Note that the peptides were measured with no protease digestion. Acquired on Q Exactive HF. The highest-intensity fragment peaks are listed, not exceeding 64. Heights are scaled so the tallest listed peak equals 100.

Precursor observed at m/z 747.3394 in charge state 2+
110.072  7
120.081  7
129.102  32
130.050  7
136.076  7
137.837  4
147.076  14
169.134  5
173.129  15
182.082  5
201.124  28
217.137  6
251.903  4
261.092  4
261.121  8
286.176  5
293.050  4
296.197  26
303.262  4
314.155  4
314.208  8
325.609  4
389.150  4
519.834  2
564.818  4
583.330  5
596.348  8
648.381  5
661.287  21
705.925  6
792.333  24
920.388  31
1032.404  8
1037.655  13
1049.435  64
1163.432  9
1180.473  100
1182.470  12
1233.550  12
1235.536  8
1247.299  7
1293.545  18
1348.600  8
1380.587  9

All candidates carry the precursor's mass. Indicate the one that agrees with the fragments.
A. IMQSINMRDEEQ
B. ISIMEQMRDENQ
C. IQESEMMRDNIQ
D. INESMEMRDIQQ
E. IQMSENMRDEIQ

B

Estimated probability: 99%
Ion assignments:
1180.473  y9
1049.435  y8
920.388  y7
201.124  b2
296.197  b3-H2O
792.333  y6
661.287  y5
1293.545  y10
173.129  a2
147.076  y1
1233.550  b10
1380.587  y11
1163.432  y9-NH3
261.121  y2
314.208  b3
1032.404  y8-NH3
130.050  y1-NH3
389.150  int MEQ
261.092  int ME